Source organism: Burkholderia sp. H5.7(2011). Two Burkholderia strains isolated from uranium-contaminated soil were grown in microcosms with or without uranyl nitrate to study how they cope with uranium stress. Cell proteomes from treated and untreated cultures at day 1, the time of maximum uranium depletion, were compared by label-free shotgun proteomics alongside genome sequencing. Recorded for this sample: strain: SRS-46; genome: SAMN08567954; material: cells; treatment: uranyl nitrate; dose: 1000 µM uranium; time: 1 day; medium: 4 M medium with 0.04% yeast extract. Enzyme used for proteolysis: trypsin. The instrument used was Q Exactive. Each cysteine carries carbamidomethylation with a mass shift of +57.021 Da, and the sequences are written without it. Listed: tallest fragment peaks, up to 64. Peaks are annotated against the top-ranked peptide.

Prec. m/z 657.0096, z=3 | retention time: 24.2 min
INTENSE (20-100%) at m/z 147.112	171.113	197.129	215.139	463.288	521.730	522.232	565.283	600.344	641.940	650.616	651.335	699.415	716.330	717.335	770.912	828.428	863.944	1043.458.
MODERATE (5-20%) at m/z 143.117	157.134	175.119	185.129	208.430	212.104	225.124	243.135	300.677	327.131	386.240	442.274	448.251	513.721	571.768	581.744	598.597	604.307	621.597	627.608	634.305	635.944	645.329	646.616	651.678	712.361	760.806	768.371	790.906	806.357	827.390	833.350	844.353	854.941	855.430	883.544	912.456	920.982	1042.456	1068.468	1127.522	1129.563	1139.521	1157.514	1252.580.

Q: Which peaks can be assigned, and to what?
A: y1 147.112, y4 463.288, y5 600.344, y5^2 300.677, y6 699.415, y8 883.544, y8^2 442.274, y14^2 770.912, y15^2 828.428, y16^2 863.944, b2 243.135, b11 1157.514, y16-H2O^2 854.941, y16-NH3^2 855.430, b2-H2O 225.124, b7-H2O 768.371, b10-H2O 1068.468, b11-H2O 1139.521, b12-H2O 1252.580, a2 215.139, precursor-NH3^3 651.335, LA-CO internal 157.134, LA internal 185.129

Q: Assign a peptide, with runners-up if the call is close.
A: ELADSRNQGDALVHSTKK - almost certain, 99%

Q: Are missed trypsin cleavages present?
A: Yes; the enzyme missed 2, after R6 and K17.

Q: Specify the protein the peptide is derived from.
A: Chaperone protein DnaK (dnaK, P42373, Burkholderia cepacia), residues 532 to 549; it is shared, with other genes numbering 1.